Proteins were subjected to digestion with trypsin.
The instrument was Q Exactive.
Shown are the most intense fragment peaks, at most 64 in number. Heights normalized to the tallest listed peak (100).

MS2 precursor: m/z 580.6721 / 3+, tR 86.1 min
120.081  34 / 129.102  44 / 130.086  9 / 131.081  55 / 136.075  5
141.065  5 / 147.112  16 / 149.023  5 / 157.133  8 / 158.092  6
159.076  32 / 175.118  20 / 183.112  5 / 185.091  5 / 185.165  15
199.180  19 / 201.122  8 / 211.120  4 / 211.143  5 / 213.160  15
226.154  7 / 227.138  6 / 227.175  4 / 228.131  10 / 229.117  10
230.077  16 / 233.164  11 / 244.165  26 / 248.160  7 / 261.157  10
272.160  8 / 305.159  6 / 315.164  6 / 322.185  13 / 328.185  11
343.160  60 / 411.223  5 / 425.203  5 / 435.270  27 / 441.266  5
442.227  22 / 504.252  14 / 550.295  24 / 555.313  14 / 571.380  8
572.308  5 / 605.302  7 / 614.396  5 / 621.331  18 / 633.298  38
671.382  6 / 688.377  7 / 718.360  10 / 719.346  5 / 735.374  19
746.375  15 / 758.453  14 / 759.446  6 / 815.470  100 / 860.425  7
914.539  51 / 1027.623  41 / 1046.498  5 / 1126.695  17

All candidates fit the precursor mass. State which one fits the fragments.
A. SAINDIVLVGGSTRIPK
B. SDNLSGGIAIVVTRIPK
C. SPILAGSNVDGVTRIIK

Candidate A.

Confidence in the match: 99%
Assignments:
| m/z | ion |
|---|---|
| 147.11 | y1+ |
| 244.17 | y2+ |
| 614.40 | y5+ |
| 758.45 | y7+ |
| 815.47 | y8+ |
| 914.54 | y9+ |
| 1027.62 | y10+ |
| 1126.70 | y11+ |
| 159.08 | b2+ |
| 272.16 | b3+ |
| 129.10 | y1-H2O+ |
| 130.09 | y1-NH3+ |
| 226.15 | y2-H2O+ |
| 227.14 | y2-NH3+ |
| 141.07 | b2-H2O+ |
| 131.08 | a2+ |
| 328.19 | int DIV |
| 343.16 | int IND |
| 441.27 | int DIVL |
| 442.23 | int NDIV |